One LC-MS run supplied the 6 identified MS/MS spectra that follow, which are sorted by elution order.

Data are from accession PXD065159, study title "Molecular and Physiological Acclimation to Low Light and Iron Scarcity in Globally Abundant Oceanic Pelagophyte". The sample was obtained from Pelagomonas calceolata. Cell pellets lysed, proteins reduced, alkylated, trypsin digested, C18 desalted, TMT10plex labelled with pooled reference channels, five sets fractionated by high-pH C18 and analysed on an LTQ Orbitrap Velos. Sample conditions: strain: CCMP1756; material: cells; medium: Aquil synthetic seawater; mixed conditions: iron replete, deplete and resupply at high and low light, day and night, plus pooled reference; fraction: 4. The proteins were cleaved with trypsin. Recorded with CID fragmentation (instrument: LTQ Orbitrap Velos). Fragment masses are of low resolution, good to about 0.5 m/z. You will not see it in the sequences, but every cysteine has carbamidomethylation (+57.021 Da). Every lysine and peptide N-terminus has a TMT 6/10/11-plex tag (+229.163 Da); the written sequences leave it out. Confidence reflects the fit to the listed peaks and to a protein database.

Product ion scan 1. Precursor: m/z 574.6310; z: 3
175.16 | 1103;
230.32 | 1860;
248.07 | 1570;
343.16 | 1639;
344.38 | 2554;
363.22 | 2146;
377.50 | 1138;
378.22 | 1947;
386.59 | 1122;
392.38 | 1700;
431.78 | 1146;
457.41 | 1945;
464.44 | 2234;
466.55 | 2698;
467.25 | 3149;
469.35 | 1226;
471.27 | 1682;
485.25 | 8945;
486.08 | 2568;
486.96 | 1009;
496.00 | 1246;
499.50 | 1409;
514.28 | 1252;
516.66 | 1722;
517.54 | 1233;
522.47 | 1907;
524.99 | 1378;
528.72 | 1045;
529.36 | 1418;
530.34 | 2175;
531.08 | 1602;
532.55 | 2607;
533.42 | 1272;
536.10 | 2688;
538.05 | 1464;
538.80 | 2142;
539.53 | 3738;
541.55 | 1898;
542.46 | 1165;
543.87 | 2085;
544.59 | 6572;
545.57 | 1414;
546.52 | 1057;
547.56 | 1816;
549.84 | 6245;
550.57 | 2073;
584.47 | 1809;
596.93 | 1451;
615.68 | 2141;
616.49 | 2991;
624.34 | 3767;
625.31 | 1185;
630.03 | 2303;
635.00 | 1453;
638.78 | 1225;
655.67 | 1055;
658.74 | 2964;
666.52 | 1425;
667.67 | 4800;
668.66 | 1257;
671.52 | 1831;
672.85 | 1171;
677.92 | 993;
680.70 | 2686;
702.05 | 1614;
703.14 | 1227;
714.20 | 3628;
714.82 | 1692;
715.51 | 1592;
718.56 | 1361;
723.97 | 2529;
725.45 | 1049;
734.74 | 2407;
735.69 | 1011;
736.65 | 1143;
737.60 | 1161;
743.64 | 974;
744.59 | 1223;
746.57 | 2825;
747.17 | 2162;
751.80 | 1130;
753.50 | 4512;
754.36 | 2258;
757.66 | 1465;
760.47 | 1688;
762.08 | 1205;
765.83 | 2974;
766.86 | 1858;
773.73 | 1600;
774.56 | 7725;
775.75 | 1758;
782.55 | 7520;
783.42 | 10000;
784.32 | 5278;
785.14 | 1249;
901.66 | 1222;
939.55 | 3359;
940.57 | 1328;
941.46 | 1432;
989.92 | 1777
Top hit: IRGQVGEECTSTR
Estimated confidence: confident, 99%
Precursor error: -1.0 ppm
Taxon: Pelagomonas calceolata
Order not shown by the fragments: I1-R2, G3-V5, G6-E7
Assignments: 175.16 = y1 | 363.22 = y3 | 377.50 = y6^2 | 464.44 = y4 | 485.25 = b7^2 | 499.50 = b2 | 549.84 = b8^2 | 624.34 = y5 | 625.31 = y5 isotope | 630.03 = b9^2 | 666.52 = b4-H2O | 680.70 = b10^2 | 723.97 = b11^2 | 753.50 = y6 | 754.36 = y6 isotope | 774.56 = b12^2 | 783.42 = b5 | 784.32 = b5 isotope | 939.55 = y8 | 940.57 = y8 isotope

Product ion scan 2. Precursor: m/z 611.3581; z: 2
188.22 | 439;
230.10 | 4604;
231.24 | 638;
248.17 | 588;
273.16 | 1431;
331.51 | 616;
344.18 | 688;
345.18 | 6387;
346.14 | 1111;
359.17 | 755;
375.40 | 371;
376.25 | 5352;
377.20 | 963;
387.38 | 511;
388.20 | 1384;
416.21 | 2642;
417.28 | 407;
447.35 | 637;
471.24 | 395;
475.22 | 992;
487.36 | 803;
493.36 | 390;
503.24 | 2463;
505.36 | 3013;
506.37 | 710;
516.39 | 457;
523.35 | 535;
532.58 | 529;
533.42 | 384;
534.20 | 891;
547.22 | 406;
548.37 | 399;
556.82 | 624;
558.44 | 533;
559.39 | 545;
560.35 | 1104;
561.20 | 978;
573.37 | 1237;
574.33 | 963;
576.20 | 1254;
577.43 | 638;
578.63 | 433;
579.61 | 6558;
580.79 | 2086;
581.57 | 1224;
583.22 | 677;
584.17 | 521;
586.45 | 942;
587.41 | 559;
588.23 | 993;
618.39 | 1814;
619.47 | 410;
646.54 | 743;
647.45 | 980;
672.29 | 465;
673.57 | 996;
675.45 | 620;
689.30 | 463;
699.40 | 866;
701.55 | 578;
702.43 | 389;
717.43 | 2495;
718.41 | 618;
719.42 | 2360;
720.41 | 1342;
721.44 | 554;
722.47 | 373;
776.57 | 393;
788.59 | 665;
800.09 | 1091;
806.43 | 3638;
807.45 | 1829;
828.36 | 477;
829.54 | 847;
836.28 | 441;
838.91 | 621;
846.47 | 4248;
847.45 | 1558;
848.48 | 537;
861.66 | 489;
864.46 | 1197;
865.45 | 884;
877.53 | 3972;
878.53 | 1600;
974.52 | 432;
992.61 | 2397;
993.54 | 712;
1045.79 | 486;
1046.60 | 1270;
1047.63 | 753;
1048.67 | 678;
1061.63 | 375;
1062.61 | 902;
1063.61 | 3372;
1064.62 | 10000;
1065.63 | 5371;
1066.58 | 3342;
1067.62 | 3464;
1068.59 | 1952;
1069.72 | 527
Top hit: DASTLEK
Estimated confidence: confident, 99%
Precursor error: -0.1 ppm
Taxon: Pelagomonas calceolata
Order not shown by the fragments: none
Assignments: 345.18 = b1 | 376.25 = y1 | 377.20 = y1 isotope | 388.20 = a2 | 416.21 = b2 | 417.28 = b2 isotope | 475.22 = a3 | 487.36 = y2-H2O | 503.24 = b3 | 505.36 = y2 | 506.37 = y2 isotope | 618.39 = y3 | 619.47 = y3 isotope | 699.40 = b5-H2O | 717.43 = b5 | 718.41 = b5 isotope | 719.42 = y4 | 720.41 = y4 isotope | 806.43 = y5 | 807.45 = y5 isotope | 828.36 = b6-H2O | 846.47 = b6 | 847.45 = b6 isotope | 877.53 = y6 | 878.53 = y6 isotope

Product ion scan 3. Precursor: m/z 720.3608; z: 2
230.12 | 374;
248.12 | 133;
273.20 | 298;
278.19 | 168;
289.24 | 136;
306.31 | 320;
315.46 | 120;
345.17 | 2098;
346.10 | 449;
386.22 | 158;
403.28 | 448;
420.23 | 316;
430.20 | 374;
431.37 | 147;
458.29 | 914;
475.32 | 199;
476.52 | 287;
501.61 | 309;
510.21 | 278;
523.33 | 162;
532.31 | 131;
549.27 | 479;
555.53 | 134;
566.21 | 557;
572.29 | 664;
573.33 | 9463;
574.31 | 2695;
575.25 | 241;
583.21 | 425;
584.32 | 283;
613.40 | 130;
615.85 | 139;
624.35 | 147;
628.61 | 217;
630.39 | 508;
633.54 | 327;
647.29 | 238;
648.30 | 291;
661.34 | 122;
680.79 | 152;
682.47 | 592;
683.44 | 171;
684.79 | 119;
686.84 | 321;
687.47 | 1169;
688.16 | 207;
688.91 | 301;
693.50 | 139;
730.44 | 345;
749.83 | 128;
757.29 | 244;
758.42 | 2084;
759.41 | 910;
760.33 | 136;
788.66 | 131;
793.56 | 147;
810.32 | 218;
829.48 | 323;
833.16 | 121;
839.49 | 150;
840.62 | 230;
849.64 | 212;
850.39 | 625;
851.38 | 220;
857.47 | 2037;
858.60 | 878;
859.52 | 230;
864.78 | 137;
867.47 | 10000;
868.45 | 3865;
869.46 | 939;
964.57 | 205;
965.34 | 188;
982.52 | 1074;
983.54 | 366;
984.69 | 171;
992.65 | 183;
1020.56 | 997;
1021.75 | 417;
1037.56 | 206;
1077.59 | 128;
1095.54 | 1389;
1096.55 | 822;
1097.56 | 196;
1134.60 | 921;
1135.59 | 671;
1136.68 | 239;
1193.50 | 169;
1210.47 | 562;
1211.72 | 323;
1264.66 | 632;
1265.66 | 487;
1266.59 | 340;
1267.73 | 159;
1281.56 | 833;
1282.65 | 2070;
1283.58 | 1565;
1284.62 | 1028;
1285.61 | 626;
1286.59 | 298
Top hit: DLDGQVYNMR
Estimated confidence: confident, 99%
Precursor error: -0.5 ppm
Order not shown by the fragments: none
Assignments: 306.31 = y2 | 345.17 = b1 | 403.28 = y3-NH3 | 420.23 = y3 | 458.29 = b2 | 566.21 = y4-NH3 | 573.33 = b3 | 574.31 = b3 isotope | 583.21 = y4 | 630.39 = b4 | 682.47 = y5 | 683.44 = y5 isotope | 730.44 = a5 | 758.42 = b5 | 759.41 = b5 isotope | 829.48 = a6 | 850.39 = y7-NH3 | 851.38 = y7-NH3 isotope | 857.47 = b6 | 858.60 = b6 isotope | 867.47 = y7 | 868.45 = y7 isotope | 982.52 = y8 | 983.54 = y8 isotope | 1020.56 = b7 | 1021.75 = b7 isotope | 1095.54 = y9 | 1096.55 = y9 isotope | 1134.60 = b8 | 1135.59 = b8 isotope | 1265.66 = b9 | 1266.59 = b9 isotope

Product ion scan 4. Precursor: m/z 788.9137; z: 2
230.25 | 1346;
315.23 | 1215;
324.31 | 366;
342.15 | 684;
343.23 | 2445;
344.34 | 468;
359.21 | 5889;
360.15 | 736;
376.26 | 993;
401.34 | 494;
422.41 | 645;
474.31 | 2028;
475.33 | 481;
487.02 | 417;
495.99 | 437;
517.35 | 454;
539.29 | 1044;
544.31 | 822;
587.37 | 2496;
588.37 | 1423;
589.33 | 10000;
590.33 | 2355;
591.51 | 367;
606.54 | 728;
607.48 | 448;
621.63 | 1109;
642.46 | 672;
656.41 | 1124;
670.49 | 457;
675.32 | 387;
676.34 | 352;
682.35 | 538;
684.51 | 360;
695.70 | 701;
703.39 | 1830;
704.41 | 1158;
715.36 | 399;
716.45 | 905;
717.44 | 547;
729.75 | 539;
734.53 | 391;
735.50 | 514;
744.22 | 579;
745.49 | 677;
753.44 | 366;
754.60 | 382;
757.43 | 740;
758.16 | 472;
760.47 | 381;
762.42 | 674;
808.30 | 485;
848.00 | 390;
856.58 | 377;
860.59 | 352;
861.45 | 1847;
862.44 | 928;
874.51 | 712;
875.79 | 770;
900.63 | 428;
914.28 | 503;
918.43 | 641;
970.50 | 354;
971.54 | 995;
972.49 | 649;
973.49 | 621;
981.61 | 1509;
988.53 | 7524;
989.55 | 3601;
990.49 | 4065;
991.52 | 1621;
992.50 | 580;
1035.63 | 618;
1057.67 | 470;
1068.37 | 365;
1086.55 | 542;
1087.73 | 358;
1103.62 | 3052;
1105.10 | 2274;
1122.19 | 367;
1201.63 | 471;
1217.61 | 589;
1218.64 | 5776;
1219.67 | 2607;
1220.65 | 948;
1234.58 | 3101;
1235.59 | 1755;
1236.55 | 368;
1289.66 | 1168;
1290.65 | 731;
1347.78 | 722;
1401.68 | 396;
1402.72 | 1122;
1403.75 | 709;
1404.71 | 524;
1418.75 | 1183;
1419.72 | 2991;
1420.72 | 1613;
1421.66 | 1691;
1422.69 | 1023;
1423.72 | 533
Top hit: IMDNSAELDALR
Estimated confidence: confident, 99%
Precursor error: -0.1 ppm
Taxon: Pelagomonas calceolata
Order not shown by the fragments: M2-D3, S5-A6, L8-D9
Assignments: 315.23 = a1 | 342.15 = y3-NH3 | 343.23 = b1 | 359.21 = y3 | 360.15 = y3 isotope | 474.31 = y4 or b2 | 587.37 = y5 | 589.33 = b3 | 590.33 = b3 isotope | 675.32 = a4 | 703.39 = b4 | 716.45 = y6 | 717.44 = y6 isotope | 762.42 = a5 | 861.45 = b6 | 862.44 = b6 isotope | 874.51 = y8 | 970.50 = y9-H2O | 971.54 = y9-NH3 | 988.53 = y9 | 989.55 = y9 isotope | 990.49 = b7 | 991.52 = b7 isotope | 1103.62 = y10 or b8 | 1201.63 = b9-NH3 | 1217.61 = y11-NH3 | 1218.64 = b9 | 1219.67 = b9 isotope | 1234.58 = y11 | 1235.59 = y11 isotope | 1289.66 = b10 | 1290.65 = b10 isotope | 1402.72 = b11 | 1403.75 = b11 isotope

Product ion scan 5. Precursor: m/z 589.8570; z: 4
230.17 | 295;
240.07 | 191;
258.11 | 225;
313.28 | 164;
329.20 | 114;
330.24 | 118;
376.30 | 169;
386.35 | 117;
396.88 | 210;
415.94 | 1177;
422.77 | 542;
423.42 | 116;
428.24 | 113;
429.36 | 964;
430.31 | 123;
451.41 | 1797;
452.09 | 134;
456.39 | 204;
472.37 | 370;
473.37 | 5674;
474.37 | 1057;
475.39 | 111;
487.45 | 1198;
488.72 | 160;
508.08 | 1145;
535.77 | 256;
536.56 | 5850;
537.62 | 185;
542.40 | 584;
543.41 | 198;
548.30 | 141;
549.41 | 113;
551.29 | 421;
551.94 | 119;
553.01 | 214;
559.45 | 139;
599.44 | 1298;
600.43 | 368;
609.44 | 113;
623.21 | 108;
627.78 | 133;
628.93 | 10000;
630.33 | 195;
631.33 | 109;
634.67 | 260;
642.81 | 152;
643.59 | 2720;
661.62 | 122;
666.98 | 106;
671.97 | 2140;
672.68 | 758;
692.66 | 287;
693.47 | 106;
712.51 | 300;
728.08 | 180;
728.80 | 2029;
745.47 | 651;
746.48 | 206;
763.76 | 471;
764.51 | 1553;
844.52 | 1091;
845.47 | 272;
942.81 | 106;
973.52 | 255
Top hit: VTEADVEQALGIAKPK
Estimated confidence: confident, 99%
Precursor error: +0.3 ppm
Taxon: Pelagomonas calceolata
Order not shown by the fragments: V1-D5, A9-L10, P15-K16
Assignments: 415.94 = y3^2 | 451.41 = y4^2 | 456.39 = y2-NH3 | 473.37 = y2 | 474.37 = y2 isotope | 487.45 = b7^2 | 508.08 = y5^2 | 536.56 = y6^2 | 551.29 = b8^2 | 643.59 = b10^2 | 671.97 = b11^2 | 692.66 = y9^2 | 728.80 = b12^2 | 745.47 = b5 | 746.48 = b5 isotope | 844.52 = b6 | 845.47 = b6 isotope | 973.52 = b7

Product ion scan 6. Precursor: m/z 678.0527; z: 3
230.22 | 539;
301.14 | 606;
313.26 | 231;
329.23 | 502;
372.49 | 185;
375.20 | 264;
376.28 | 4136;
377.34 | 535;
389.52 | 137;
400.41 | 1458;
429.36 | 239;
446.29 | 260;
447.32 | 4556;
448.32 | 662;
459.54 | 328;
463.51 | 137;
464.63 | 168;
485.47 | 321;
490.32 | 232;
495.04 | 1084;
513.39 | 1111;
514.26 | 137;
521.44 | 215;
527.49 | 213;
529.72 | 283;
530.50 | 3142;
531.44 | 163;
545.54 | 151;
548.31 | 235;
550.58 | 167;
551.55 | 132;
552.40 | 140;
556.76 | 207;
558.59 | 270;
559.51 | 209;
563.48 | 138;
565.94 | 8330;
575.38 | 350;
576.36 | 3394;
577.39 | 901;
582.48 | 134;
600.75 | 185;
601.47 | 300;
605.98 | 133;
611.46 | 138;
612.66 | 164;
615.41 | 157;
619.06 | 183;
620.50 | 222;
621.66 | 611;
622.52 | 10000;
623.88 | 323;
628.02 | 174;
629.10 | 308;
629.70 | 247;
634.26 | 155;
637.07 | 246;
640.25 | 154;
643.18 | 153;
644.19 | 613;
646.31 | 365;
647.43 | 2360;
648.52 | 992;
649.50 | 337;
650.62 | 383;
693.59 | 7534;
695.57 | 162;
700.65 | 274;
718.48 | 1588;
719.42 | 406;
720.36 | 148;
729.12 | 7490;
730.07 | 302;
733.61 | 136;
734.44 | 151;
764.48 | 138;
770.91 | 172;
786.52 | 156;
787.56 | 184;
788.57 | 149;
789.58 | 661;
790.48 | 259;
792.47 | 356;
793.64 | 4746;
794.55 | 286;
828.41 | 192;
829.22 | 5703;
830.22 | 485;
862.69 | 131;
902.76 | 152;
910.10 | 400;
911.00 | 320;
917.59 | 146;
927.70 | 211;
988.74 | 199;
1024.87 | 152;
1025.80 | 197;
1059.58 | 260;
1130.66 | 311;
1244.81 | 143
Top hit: ASNGSSALAAAIAAAEAK
Estimated confidence: confident, 99%
Precursor error: -0.2 ppm
Taxon: Pelagomonas calceolata
Order not shown by the fragments: S2-S5, A7-A9
Assignments: 301.14 = b1 | 376.28 = y1 | 377.34 = y1 isotope | 429.36 = y2-H2O | 447.32 = y2 | 448.32 = y2 isotope | 495.04 = b9^2 | 530.50 = b10^2 | 556.76 = b11-H2O^2 | 565.94 = b11^2 | 576.36 = y3 | 577.39 = y3 isotope | 622.52 = b12^2 | 646.31 = b5 | 647.43 = y4 | 648.52 = y4 isotope | 650.62 = y12^2 | 693.59 = b14^2 | 718.48 = y5 | 719.42 = y5 isotope | 729.12 = b15^2 | 789.58 = y6 | 790.48 = y6 isotope | 793.64 = b16^2 | 829.22 = b17^2 | 1059.58 = b10 | 1130.66 = b11